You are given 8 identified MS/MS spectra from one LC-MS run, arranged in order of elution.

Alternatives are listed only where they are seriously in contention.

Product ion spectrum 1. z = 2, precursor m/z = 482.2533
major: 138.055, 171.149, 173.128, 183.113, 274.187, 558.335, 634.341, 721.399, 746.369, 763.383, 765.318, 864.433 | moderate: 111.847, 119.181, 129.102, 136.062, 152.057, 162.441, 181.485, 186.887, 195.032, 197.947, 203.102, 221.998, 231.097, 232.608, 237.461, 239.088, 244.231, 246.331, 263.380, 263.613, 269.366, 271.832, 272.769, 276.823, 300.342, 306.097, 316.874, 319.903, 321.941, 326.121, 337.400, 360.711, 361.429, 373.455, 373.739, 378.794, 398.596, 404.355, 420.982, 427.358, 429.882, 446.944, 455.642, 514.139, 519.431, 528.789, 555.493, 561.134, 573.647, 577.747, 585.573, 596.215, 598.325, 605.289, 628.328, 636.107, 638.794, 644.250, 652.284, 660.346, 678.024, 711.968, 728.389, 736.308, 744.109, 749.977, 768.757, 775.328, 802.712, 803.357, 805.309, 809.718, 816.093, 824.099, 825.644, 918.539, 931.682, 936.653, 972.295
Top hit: VTESDTLAK [highly likely]
Formula: C40H70N10O17
Fragment annotation: 864.433 y8, 763.383 y7, 173.128 a2, 634.341 y6, 183.113 b2-H2O, 746.369 b7, 129.102 y1-H2O

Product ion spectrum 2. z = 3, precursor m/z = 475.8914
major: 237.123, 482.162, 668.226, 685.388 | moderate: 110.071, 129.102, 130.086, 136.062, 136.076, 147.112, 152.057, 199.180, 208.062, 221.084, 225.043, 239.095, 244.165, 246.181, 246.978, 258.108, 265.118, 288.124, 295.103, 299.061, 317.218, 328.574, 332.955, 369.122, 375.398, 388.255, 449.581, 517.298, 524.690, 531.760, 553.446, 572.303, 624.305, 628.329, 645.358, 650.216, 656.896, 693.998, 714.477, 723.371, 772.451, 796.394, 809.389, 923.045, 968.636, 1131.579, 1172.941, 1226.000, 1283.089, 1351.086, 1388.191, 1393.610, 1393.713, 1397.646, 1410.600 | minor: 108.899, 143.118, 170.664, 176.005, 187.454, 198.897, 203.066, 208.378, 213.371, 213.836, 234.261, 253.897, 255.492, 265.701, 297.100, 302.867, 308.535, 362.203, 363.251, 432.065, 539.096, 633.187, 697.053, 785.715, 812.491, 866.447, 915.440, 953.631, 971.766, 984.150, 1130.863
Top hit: HDNDEGLQEAAVK [almost certain]
Formula: C58H92N18O24
Fragment annotation: 668.226 b6, 482.162 b4, 645.358 y6, 650.216 b6-H2O, 388.255 y4, 129.102 y1-H2O, 517.298 y5, 628.329 y6-NH3, 110.071 immonium H, 246.181 y2, 317.218 y3, 130.086 y1-NH3, 147.112 y1, 297.100 b5-H2O^2

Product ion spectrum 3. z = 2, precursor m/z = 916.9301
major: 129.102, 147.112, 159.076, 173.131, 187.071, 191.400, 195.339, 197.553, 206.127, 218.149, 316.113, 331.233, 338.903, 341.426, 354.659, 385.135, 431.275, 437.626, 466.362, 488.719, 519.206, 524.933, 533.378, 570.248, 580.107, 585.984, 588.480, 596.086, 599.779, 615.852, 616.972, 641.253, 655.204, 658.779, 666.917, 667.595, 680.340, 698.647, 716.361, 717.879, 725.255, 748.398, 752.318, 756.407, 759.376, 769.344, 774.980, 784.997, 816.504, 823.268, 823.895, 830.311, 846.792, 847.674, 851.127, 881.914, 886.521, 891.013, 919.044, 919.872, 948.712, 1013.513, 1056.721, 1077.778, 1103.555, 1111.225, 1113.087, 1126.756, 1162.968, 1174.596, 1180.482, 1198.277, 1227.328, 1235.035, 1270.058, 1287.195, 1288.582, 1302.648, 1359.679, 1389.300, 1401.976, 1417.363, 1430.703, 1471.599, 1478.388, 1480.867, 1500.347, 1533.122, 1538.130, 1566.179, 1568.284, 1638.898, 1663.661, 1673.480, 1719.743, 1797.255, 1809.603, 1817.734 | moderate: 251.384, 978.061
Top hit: ADESAGGAAADKEAEELAK [almost certain]
Formula: C74H121N21O33
Fragment annotation: 759.376 y16^2, 1359.679 y14, 187.071 b2, 680.340 y14^2, 218.149 y2, 823.895 y17^2, 1174.596 y11, 385.135 b4-H2O, 1103.555 y10, 129.102 y1-H2O, 159.076 a2, 641.253 b8-H2O, 331.233 y3, 1302.648 y13, 316.113 b3, 1430.703 y15, 147.112 y1

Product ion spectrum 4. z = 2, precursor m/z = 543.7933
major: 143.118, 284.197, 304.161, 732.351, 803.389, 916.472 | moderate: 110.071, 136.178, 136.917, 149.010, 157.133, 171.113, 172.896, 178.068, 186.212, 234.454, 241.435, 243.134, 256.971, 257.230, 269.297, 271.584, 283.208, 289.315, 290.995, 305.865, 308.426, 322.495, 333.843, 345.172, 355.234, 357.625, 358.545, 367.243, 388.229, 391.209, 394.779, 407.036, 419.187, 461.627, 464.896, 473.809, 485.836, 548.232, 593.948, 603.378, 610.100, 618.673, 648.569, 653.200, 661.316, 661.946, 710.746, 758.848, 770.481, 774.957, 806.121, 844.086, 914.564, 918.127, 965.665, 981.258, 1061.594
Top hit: AVLAAIEDER [almost certain]
Formula: C46H79N13O17
Fragment annotation: 803.389 y7, 143.118 a2, 916.472 y8, 732.351 y6, 304.161 y2, 284.197 b3, 548.232 y4, 661.316 y5, 419.187 y3, 355.234 b4, 171.113 b2

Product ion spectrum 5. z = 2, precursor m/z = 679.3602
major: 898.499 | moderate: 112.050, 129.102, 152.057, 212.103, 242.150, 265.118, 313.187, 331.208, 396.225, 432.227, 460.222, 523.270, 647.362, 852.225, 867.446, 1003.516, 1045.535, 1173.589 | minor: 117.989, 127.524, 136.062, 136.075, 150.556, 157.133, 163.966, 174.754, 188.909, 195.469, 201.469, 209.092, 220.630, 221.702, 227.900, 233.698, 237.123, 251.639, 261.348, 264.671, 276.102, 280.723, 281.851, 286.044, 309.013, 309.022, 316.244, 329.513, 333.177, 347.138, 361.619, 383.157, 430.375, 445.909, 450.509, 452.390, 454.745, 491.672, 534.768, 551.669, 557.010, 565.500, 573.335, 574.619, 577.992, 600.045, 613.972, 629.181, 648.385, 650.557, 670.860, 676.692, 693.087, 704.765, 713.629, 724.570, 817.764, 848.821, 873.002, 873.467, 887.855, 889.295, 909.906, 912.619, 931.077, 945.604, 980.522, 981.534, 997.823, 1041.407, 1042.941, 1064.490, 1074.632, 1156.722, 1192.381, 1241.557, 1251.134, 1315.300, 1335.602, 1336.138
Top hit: LAGAM(+15.99)PEVLEGVR [almost certain]
Formula: C58H100N16O19S
Fragment annotation: 898.499 y8, 242.150 b3, 460.222 b5, 523.270 y9^2, 647.362 prec-CH4SO^2, 313.187 b4, 432.227 a5, 331.208 y3, 396.225 b5-CH4SO, 1045.535 y9, 1173.589 y11, 347.138 int. AGAM(+15.99), 981.534 y9-CH4SO, 157.133 a2, 573.335 y5, 276.102 int. GAM(+15.99)

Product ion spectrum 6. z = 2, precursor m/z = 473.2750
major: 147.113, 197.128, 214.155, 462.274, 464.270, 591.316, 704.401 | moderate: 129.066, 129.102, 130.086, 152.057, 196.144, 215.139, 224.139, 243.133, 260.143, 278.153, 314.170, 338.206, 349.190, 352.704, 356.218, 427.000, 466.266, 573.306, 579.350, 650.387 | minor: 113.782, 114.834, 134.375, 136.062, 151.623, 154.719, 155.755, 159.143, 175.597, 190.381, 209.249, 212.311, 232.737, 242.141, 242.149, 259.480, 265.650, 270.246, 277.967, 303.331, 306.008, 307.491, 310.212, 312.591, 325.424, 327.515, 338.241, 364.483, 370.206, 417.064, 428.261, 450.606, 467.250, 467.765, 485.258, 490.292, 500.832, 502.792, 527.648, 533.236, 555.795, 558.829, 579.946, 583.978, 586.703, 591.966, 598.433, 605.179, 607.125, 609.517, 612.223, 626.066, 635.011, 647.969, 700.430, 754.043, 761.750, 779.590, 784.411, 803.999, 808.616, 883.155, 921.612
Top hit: QIIELAMK [almost certain]
Formula: C42H76N10O12S
Fragment annotation: 464.270 prec-H2O^2, 591.316 y5, 704.401 y6, 462.274 y4, 214.155 a2, 147.113 y1, 278.153 y2, 349.190 y3, 650.387 b6-H2O, 466.266 b4-H2O, 243.133 int. IE, 352.704 y6^2, 573.306 y5-H2O, 224.139 b2-H2O, 356.218 int. IIE, 129.102 y1-H2O, 314.170 int. ELA, 130.086 y1-NH3, 215.139 int. IE-CO, 579.350 b5-H2O, 260.143 y2-H2O, 338.206 b3-NH3, 467.250 b4-NH3, 242.149 b2

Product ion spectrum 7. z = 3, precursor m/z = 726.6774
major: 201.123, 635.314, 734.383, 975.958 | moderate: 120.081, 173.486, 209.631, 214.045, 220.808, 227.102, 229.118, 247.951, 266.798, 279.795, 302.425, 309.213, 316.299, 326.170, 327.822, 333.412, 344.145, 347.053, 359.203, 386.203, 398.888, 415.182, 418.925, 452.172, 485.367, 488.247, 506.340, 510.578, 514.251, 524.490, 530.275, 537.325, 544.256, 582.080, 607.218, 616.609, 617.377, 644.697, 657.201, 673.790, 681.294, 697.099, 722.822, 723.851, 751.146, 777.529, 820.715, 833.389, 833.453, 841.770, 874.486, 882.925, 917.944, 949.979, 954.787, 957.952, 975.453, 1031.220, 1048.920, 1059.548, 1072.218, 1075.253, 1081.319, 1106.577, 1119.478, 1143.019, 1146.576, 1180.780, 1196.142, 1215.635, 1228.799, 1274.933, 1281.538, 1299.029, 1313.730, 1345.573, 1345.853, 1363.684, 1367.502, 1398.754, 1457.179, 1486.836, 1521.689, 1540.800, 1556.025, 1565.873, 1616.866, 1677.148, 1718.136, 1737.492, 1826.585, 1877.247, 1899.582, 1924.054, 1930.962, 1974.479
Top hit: DLDAVMSHYSPEVVFESPR [almost certain]
Formula: C96H144N24O32S
Fragment annotation: 635.314 y5, 201.123 a2, 734.383 y6, 975.958 y17^2+i, 1119.478 b10, 1345.573 b12, 975.453 y17^2, 229.118 b2, 833.453 y7, 1059.548 y9, 488.247 y4, 530.275 y9^2, 344.145 b3, 1146.576 y10, 359.203 y3, 415.182 b4, 514.251 b5, 917.944 y16^2, 326.170 int. PEV, 722.822 b13^2, 120.081 immonium F, 723.851 y12^2

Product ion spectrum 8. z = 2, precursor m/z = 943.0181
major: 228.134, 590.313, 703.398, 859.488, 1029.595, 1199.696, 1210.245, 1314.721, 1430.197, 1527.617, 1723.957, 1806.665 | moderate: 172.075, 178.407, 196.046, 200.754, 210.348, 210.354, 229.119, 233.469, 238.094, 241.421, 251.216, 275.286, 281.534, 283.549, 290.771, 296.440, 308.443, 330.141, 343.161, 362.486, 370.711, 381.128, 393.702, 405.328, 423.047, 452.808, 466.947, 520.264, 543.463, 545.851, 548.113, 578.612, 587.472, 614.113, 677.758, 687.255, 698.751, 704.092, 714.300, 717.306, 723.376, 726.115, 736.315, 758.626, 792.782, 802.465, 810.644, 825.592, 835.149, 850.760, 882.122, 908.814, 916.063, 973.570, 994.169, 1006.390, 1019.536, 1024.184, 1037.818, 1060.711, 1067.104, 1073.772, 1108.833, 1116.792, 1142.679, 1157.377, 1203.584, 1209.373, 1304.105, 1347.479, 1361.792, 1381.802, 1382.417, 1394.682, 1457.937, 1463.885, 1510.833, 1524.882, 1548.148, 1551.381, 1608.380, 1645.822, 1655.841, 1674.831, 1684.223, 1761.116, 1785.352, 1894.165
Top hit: LNETLDGLGLGVISDQLK [almost certain]
Formula: C82H141N21O29
Fragment annotation: 1029.595 y10, 859.488 y8, 703.398 y6, 590.313 y5, 1314.721 y13, 228.134 b2, 1199.696 y12, 802.465 y7, 1142.679 y11, 1510.833 y15-H2O

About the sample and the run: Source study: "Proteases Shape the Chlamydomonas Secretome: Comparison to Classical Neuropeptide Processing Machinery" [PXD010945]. Sample source (organism): Chlamydomonas reinhardtii. Sample details: material: soluble secretome of mating gametes; extract: SDS-PAGE gel slice, tryptic digest. Protease for the digest: trypsin. MS used: Orbitrap Fusion.